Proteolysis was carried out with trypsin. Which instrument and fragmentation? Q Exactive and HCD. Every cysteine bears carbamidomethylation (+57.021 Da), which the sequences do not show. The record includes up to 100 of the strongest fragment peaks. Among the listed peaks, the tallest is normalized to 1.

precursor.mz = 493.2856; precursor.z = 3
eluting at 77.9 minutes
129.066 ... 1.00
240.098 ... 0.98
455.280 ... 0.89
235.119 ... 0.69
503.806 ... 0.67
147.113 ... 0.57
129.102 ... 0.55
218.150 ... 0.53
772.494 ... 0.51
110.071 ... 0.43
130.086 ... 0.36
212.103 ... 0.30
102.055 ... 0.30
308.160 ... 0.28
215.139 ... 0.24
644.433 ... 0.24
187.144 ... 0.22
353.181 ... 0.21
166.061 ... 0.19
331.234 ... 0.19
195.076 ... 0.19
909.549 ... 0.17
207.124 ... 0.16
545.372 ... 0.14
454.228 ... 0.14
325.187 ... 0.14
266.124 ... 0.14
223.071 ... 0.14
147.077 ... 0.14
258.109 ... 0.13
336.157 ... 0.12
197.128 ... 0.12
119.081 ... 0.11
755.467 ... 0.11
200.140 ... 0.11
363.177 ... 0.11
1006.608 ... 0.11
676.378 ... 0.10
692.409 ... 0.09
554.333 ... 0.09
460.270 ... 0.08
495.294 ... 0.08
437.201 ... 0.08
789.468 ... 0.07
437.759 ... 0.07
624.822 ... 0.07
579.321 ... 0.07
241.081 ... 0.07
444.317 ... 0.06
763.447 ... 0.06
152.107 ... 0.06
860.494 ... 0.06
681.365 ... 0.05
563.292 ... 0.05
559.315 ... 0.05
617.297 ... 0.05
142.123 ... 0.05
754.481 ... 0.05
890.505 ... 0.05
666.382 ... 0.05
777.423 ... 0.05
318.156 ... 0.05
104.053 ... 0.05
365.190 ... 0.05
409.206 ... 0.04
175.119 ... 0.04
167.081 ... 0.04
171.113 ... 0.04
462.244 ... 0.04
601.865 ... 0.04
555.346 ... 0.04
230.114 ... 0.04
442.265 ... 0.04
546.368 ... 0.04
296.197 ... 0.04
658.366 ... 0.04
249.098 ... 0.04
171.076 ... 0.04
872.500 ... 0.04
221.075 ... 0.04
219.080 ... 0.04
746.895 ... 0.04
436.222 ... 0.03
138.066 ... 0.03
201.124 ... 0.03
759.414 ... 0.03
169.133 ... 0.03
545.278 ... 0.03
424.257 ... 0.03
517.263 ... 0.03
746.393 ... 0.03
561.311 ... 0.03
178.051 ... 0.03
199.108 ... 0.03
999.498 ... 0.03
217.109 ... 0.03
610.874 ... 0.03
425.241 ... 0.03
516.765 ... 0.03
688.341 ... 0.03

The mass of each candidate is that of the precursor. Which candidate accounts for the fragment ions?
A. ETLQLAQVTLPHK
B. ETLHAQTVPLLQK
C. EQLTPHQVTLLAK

EQLTPHQVTLLAK, labeled C. Matched ions (b and y): 4 for A, 2 for B and 14 for C.

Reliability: confident, 99%
Peak annotations: 240.098 = b(2)-H2O | 455.280 = y(8)(2+) | 235.119 = int(PH) | 503.806 = y(9)(2+) | 147.113 = y(1) | 129.102 = y(1)-H2O | 218.150 = y(2) | 772.494 = y(7) | 110.071 = Imm-H | 130.086 = y(1)-NH3 | 102.055 = a(1) | 215.139 = int(LT) | 644.433 = y(6) | 187.144 = int(LT-CO) | 353.181 = b(3)-H2O | 331.234 = y(3) | 909.549 = y(8) | 207.124 = int(PH-CO) | 545.372 = y(5) | 454.228 = b(4)-H2O | 266.124 = int(HQ) | 258.109 = b(2) | 197.128 = int(LT-H2O) | 755.467 = y(7)-NH3 | 200.140 = y(2)-H2O | 363.177 = int(PHQ) | 1006.608 = y(9) | 676.378 = int(PHQVTL) | 554.333 = y(10)(2+) | 495.294 = y(9)-NH3(2+) | 241.081 = b(2)-NH3 | 444.317 = y(4) | 563.292 = int(PHQVT) | 754.481 = y(7)-H2O | 365.190 = int(HQV) | 171.113 = int(TP-CO) | 462.244 = int(PHQV) | 601.865 = y(11)-H2O(2+) | 230.114 = a(2) | 442.265 = int(QVTL) | 201.124 = y(2)-NH3 | 199.108 = int(TP) | 610.874 = y(11)(2+) | 688.341 = b(6)-H2O